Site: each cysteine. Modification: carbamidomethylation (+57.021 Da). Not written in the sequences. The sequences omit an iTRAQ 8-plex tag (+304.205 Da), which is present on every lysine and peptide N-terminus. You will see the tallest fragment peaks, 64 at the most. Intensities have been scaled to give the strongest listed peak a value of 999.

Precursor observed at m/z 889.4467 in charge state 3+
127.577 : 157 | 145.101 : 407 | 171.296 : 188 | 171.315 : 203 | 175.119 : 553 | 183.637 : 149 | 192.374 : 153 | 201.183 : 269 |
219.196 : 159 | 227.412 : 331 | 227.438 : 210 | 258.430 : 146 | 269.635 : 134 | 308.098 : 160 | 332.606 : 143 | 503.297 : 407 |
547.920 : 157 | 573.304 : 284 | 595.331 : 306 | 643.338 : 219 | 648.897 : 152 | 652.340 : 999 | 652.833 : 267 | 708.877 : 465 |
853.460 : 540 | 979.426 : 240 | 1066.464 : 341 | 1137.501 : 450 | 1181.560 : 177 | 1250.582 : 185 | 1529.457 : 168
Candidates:
- MVRPNQDGTLIASCSNDQTVR (prob. 90%)
Modifications: only the fixed ones | Theoretical neutral mass: 2665.3219 Da | Share of listed intensity explained: 48% | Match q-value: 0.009 | Protein match: Platelet-activating factor acetylhydrolase IB subunit alpha (PAFAH1B1, A0A452FXN5) | Species: Capra hircus | Measured neutral mass: 2665.318 Da
Peaks accounted for: 175.119 [y(1)], 503.297 [y(4)], 573.304 [b(7)++], 643.338 [b(9)-H2O++], 652.340 [b(9)++], 708.877 [b(10)++], 979.426 [y(8)], 1066.464 [y(9)], 1137.501 [y(10)], 1250.582 [y(11)]

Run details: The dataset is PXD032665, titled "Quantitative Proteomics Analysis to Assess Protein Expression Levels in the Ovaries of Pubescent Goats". The sample material stems from Capra hircus. Conditions of this sample: strain: Anhui white goat; material: ovary; itraq mix: prepubertal and pubertal ovaries. Cleavage enzyme: trypsin. These spectra were measured on Q Exactive HF.